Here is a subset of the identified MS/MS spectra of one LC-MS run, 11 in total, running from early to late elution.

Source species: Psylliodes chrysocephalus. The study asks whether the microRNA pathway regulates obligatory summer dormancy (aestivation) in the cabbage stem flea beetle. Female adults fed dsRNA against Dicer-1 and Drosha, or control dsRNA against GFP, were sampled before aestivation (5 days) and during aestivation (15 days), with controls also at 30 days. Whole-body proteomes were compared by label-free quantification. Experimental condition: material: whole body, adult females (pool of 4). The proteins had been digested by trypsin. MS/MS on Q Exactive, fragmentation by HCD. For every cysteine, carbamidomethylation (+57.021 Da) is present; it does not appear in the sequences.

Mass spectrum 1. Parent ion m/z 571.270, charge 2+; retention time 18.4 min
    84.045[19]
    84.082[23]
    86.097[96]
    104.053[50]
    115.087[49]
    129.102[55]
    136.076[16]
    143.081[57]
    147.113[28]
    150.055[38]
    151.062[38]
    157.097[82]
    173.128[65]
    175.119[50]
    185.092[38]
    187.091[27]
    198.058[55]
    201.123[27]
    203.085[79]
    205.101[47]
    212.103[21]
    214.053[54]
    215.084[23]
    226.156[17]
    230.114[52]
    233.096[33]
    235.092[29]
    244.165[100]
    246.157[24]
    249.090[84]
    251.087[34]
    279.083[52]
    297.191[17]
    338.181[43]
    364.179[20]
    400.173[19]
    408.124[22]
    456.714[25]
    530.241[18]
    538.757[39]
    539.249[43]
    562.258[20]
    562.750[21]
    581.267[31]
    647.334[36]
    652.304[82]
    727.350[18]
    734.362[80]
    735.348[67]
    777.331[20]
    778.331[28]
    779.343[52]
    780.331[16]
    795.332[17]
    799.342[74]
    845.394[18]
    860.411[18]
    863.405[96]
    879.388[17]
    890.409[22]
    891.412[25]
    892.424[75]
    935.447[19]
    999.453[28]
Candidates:
1) AASLM(ox)ANEYR (very strong)
Intensity explained: 29%
Interpreted peaks:
- y1 +R, 175.119
- y2 +Y, 338.181
- y4 +NE, 581.267
- y5 +A, 652.304
- y6 +M(ox), 799.342
- y6++, 400.173
- y7++ +L, 456.714
- y8 +S, 999.453
- b2 +AA, 143.081
- b3 +S, 230.114
- b3-H2O, 212.103
- a2, 115.087
- p-H2O++, 562.258
- p-NH3++, 562.750
- imm(E-H2O), 84.045
- imm(L/I), 86.097
- imm(M), 104.053
- imm(Y), 136.076

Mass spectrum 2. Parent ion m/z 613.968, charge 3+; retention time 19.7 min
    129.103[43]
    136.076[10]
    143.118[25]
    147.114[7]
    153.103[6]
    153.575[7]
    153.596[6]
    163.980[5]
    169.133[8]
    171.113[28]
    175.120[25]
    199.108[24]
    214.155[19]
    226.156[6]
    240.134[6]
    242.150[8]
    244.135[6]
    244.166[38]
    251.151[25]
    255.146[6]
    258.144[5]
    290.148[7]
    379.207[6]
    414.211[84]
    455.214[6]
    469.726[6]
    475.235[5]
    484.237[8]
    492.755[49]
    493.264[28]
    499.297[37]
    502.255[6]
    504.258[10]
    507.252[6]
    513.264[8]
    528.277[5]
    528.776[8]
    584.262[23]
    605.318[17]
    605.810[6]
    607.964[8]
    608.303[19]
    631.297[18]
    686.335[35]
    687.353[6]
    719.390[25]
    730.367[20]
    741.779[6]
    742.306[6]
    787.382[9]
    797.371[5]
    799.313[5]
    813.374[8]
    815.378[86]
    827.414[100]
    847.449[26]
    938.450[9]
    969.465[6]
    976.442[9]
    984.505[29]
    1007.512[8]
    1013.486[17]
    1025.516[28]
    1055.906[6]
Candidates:
1) KEEVEAEPTPVEEEPK (very strong)
Intensity explained: 58%
Interpreted peaks:
- y1 +K, 147.114
- y2 +P, 244.166
- y4 +EE, 502.255
- y5 +E, 631.297
- y6 +V, 730.367
- y7 +P, 827.414
- y7++, 414.211
- y9 +PT, 1025.516
- y9++, 513.264
- b2 +KE, 258.144
- b6, 686.335
- b7 +E, 815.378
- b9 +PT, 1013.486
- b9++, 507.252
- y1-H2O, 129.103
- y2-H2O, 226.156
- y4-H2O, 484.237
- y9-H2O, 1007.512
- y9-H2O++, 504.258
- b2-H2O, 240.134
- b7-H2O, 797.371
- a7, 787.382
- p-H2O+++, 607.964
- p-NH3+++, 608.303
- internal PT-CO, 171.113
- internal PT, 199.108
- internal PVEE, 455.214
- internal PVEEE, 584.262

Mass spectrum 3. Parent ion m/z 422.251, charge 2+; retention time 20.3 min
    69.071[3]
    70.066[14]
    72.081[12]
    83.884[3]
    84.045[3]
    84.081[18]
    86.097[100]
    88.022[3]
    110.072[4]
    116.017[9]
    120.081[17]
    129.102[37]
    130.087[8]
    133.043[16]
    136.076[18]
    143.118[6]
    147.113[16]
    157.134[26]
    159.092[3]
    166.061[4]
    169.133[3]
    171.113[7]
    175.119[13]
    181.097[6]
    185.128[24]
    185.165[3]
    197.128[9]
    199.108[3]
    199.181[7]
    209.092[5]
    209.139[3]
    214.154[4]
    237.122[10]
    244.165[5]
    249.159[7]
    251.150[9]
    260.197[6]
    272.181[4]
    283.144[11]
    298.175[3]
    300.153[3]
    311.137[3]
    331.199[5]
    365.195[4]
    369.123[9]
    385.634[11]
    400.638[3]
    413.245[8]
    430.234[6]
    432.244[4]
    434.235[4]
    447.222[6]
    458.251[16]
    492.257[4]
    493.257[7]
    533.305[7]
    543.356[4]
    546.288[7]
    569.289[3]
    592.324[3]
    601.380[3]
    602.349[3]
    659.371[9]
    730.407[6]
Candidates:
1) IAIVNADK (very strong)
Intensity explained: 46%
Interpreted peaks:
- y1 +K, 147.113
- y4 +NAD, 447.222
- y5 +V, 546.288
- y6 +I, 659.371
- y7 +A, 730.407
- b2 +IA, 185.128
- y1-H2O, 129.102
- y1-NH3, 130.087
- a2, 157.134
- p-H2O++, 413.245
- imm(V), 72.081
- imm(K-NH3), 84.081
- imm(L/I), 86.097

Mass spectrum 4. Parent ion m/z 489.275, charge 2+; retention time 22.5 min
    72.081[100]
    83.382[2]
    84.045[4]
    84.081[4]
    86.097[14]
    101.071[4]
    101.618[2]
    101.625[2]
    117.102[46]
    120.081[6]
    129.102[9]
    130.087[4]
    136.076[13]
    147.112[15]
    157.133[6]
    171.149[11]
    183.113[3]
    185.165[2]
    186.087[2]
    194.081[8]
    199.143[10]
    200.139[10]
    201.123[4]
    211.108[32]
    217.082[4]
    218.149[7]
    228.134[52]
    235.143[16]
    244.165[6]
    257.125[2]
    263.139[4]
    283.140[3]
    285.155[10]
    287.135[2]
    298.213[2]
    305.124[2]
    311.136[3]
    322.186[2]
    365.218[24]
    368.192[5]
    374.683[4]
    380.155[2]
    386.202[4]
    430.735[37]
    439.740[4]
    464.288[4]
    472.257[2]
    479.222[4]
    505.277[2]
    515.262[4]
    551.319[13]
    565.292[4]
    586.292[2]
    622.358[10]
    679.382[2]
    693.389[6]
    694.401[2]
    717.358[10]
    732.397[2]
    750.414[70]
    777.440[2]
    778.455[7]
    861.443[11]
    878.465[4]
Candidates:
1) VQGAASVFAK (very strong)
Intensity explained: 68%
Interpreted peaks:
- y1 +K, 147.112
- y2 +A, 218.149
- y3 +F, 365.218
- y4 +V, 464.288
- y5 +S, 551.319
- y6 +A, 622.358
- y7 +A, 693.389
- y8 +G, 750.414
- y9 +Q, 878.465
- y9++, 439.740
- b2 +VQ, 228.134
- b3 +G, 285.155
- y1-H2O, 129.102
- y1-NH3, 130.087
- y2-NH3, 201.123
- y8-H2O, 732.397
- y9-NH3, 861.443
- y9-H2O++, 430.735
- b2-NH3, 211.108
- a2, 200.139
- internal QG, 186.087
- internal QGA, 257.125
- internal GAAS, 287.135
- imm(V), 72.081
- imm(Q-NH3), 84.045
- imm(K-NH3), 84.081
- imm(Q), 101.071
- imm(F), 120.081

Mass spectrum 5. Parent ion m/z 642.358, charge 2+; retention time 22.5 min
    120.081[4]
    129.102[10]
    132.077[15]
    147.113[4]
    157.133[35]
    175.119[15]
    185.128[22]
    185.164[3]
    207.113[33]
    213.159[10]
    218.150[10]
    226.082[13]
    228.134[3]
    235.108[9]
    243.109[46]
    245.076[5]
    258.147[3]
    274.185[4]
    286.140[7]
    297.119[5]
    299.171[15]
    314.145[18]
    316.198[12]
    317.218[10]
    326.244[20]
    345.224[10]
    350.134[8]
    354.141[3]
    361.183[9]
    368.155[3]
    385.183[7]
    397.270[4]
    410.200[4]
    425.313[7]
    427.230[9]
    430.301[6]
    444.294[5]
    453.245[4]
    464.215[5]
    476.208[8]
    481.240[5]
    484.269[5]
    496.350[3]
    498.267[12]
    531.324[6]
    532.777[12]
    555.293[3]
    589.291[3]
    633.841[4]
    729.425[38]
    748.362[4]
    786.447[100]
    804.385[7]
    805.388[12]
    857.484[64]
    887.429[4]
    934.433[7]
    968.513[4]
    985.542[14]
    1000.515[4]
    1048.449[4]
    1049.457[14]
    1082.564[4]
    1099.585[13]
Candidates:
1) AINQAGPTSVAVR (very strong)
Intensity explained: 61%
Interpreted peaks:
- y1 +R, 175.119
- y2 +V, 274.185
- y3 +A, 345.224
- y4 +V, 444.294
- y5 +S, 531.324
- y7 +PT, 729.425
- y8 +G, 786.447
- y9 +A, 857.484
- y10 +Q, 985.542
- y11 +N, 1099.585
- b2 +AI, 185.128
- b3 +N, 299.171
- b4 +Q, 427.230
- b5 +A, 498.267
- b6 +G, 555.293
- y10-NH3, 968.513
- y10-H2O++, 484.269
- y11-NH3, 1082.564
- b4-NH3, 410.200
- b5-NH3, 481.240
- a2, 157.133
- p-NH3++, 633.841
- internal IN, 228.134
- internal NQ, 243.109
- internal SVA, 258.147
- internal PTS, 286.140
- internal NQA, 314.145
Probably co-isolated: SFDEGGTIDGER (2+, m/z 641.78): b2 235.108, b3 350.134, y3 361.183, y4 476.208, y5 589.291, y8 804.385, y10 1048.449

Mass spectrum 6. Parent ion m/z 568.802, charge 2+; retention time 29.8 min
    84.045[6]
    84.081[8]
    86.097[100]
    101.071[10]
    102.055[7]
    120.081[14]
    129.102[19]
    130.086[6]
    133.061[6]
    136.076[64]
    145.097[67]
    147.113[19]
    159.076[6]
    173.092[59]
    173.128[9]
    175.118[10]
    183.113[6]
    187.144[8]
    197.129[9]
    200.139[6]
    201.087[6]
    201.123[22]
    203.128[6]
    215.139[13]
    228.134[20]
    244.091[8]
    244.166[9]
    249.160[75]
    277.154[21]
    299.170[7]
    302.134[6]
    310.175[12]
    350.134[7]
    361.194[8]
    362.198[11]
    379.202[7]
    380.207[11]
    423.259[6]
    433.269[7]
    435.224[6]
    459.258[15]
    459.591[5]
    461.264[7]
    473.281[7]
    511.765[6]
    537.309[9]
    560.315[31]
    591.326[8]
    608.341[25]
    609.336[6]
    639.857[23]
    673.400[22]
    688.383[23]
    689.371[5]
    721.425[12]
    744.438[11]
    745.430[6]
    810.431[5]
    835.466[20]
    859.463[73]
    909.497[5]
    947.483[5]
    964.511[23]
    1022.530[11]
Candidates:
1) TAENLANLYK (very strong)
Intensity explained: 57%
Interpreted peaks:
- y1 +K, 147.113
- y2 +Y, 310.175
- y3 +L, 423.259
- y5 +AN, 608.341
- y6 +L, 721.425
- y7 +N, 835.466
- y8 +E, 964.511
- b2 +TA, 173.092
- b3 +E, 302.134
- y1-H2O, 129.102
- y1-NH3, 130.086
- y8-NH3, 947.483
- a2, 145.097
- internal NL-CO, 200.139
- internal AE, 201.087
- internal NL, 228.134
- internal EN, 244.091
- internal LY-CO, 249.160
- internal LY, 277.154
- internal NLA, 299.170
- imm(E-H2O), 84.045
- imm(K-NH3), 84.081
- imm(L/I), 86.097
- imm(E), 102.055
- imm(Y), 136.076

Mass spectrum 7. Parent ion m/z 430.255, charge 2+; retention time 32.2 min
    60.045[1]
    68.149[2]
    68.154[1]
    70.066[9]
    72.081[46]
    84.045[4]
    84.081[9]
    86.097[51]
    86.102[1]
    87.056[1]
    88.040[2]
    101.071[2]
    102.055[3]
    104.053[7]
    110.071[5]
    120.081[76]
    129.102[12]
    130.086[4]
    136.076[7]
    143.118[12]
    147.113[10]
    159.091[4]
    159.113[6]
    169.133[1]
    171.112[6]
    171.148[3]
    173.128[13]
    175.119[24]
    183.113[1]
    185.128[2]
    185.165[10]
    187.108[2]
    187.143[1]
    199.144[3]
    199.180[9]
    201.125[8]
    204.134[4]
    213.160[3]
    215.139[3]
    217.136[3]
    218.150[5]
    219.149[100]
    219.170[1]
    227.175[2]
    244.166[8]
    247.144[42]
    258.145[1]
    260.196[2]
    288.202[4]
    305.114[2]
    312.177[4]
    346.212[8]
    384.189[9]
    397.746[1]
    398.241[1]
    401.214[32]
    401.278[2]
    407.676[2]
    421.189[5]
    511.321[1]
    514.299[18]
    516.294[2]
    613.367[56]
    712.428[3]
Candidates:
1) FVVIPER (very strong)
Intensity explained: 73%
Interpreted peaks:
- y1 +R, 175.119
- y3 +PE, 401.214
- y4 +I, 514.299
- y5 +V, 613.367
- b2 +FV, 247.144
- b3 +V, 346.212
- y3-NH3, 384.189
- a2, 219.149
- internal VV-CO, 171.148
- internal VI-CO, 185.165
- internal VV, 199.144
- internal VI, 213.160
- imm(P), 70.066
- imm(V), 72.081
- imm(E-H2O), 84.045
- imm(L/I), 86.097
- imm(E), 102.055
- imm(F), 120.081

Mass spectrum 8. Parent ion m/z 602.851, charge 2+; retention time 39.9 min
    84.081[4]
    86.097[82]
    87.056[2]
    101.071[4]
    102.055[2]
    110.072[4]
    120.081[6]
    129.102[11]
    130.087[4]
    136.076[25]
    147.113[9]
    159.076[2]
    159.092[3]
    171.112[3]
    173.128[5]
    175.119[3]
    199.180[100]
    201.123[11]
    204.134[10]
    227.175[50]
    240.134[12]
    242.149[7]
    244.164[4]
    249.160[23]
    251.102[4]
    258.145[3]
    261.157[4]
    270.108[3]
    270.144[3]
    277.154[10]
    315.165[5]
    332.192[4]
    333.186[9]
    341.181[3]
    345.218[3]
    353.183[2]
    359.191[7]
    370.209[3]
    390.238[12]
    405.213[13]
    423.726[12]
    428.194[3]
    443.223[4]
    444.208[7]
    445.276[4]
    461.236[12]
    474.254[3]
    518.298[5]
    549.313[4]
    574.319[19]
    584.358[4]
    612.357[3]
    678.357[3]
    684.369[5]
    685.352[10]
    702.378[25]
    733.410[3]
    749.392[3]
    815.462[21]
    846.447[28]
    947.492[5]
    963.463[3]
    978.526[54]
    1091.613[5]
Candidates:
1) IIYIQIQEGK (very strong)
Intensity explained: 75%
Interpreted peaks:
- y1 +K, 147.113
- y2 +G, 204.134
- y4 +QE, 461.236
- y5 +I, 574.319
- y6 +Q, 702.378
- y7 +I, 815.462
- y8 +Y, 978.526
- y9 +I, 1091.613
- b2 +II, 227.175
- b3 +Y, 390.238
- y1-H2O, 129.102
- y1-NH3, 130.087
- y3-H2O, 315.165
- y4-H2O, 443.223
- y4-NH3, 444.208
- y6-H2O, 684.369
- y6-NH3, 685.352
- a2, 199.180
- internal IQ, 242.149
- internal IY-CO, 249.160
- internal IY, 277.154
- internal QIQ, 370.209
- internal YIQ, 405.213
- internal IYIQ, 518.298
- imm(K-NH3), 84.081
- imm(L/I), 86.097
- imm(Q), 101.071
- imm(E), 102.055
- imm(Y), 136.076

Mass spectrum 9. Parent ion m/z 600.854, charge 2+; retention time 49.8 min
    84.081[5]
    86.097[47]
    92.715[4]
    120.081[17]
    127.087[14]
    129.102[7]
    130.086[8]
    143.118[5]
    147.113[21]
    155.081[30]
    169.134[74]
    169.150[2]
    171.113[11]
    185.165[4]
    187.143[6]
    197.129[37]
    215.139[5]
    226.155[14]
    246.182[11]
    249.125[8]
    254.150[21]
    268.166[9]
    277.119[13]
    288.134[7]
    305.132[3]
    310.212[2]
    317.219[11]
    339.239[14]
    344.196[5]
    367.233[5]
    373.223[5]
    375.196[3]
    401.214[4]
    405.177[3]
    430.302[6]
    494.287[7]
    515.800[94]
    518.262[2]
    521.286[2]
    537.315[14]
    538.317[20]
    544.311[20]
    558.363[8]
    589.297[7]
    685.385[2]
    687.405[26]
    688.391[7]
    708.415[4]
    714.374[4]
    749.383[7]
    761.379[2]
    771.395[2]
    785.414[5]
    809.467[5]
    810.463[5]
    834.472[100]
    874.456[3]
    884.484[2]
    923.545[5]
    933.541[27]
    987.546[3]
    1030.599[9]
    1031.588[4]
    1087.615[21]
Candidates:
1) IGPVFEQLAVK (very strong)
Intensity explained: 80%
Interpreted peaks:
- y1 +K, 147.113
- y2 +V, 246.182
- y3 +A, 317.219
- y4 +L, 430.302
- y5 +Q, 558.363
- y6 +E, 687.405
- y7 +F, 834.472
- y8 +V, 933.541
- y9 +P, 1030.599
- y9++, 515.800
- y10 +G, 1087.615
- y10++, 544.311
- b2 +IG, 171.113
- b3 +P, 268.166
- b4 +V, 367.233
- b8, 884.484
- y1-H2O, 129.102
- y1-NH3, 130.086
- a2, 143.118
- a4, 339.239
- internal GP-CO, 127.087
- internal GP, 155.081
- internal PV-CO, 169.134
- internal PV, 197.129
- internal FE-CO, 249.125
- internal GPV, 254.150
- internal FE, 277.119
- internal PVF, 344.196
- internal FEQ, 405.177
- internal FEQL, 518.262
- imm(K-NH3), 84.081
- imm(L/I), 86.097
- imm(F), 120.081

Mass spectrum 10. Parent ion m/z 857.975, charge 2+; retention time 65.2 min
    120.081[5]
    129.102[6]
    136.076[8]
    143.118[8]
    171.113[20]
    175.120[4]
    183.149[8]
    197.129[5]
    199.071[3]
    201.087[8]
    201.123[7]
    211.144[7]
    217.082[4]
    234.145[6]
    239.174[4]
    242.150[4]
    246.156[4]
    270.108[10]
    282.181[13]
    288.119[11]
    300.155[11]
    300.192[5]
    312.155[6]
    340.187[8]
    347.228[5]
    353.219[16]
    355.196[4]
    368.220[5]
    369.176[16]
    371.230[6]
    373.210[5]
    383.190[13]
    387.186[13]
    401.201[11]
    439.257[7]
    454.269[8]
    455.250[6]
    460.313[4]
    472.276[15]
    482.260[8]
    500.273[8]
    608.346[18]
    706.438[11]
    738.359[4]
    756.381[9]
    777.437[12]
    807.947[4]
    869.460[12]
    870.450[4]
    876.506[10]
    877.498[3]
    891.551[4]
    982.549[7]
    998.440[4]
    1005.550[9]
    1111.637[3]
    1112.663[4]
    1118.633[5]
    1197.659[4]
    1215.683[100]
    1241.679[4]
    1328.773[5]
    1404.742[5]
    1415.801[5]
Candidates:
1) VAESLPLEVSTEIISK (very strong)
Intensity explained: 64%
Interpreted peaks:
- y2 +SK, 234.145
- y3 +I, 347.228
- y4 +I, 460.313
- y7 +STE, 777.437
- y8 +V, 876.506
- y9 +E, 1005.550
- y10 +L, 1118.633
- y11 +P, 1215.683
- y11++, 608.346
- y12 +L, 1328.773
- y13 +S, 1415.801
- b2 +VA, 171.113
- b3 +E, 300.155
- b4 +S, 387.186
- b5 +L, 500.273
- y1-H2O, 129.102
- b4-H2O, 369.176
- b5-H2O, 482.260
- a2, 143.118
- a5, 472.276
- internal LP-CO, 183.149
- internal ES-H2O, 199.071
- internal AE, 201.087
- internal SL, 201.123
- internal LP, 211.144
- internal ES, 217.082
- internal AES-H2O, 270.108
- internal AES, 288.119
- internal PLE, 340.187
- internal AESL, 401.201
- internal PLEV, 439.257

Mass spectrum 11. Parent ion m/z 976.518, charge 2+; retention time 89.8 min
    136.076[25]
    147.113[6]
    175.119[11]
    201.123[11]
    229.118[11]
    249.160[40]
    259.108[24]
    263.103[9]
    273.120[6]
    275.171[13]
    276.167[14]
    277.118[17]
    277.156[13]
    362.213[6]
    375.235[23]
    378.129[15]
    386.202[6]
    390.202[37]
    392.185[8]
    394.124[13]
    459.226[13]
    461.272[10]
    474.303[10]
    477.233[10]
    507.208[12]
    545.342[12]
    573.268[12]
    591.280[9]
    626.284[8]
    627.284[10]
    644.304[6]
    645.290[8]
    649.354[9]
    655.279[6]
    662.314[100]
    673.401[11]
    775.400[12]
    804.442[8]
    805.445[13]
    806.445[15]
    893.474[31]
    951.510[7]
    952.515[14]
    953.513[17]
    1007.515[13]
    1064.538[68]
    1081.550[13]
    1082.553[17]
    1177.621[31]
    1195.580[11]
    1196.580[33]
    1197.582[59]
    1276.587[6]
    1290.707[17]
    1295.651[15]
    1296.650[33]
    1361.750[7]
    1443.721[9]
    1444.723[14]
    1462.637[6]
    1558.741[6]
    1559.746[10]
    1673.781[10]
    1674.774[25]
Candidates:
1) (ac)-SFLSNALIGNPFSTSVGAK (strong)
Intensity explained: 44%
Interpreted peaks:
- y1 +K, 147.113
- y3 +GA, 275.171
- y5 +SV, 461.272
- y7 +ST, 649.354
- y9 +PF, 893.474
- y10 +N, 1007.515
- y11 +G, 1064.538
- y12 +I, 1177.621
- y13 +L, 1290.707
- y14 +A, 1361.750
- b2 +(ac)-SF, 277.118
- b3 +L, 390.202
- b4 +S, 477.233
- b5 +N, 591.280
- b6 +A, 662.314
- b7 +L, 775.400
- y2-NH3, 201.123
- b2-H2O, 259.108
- b4-H2O, 459.226
- b5-H2O, 573.268
- b6-H2O, 644.304
- b6-NH3, 645.290
- internal SNA, 273.120
- internal LSNA, 386.202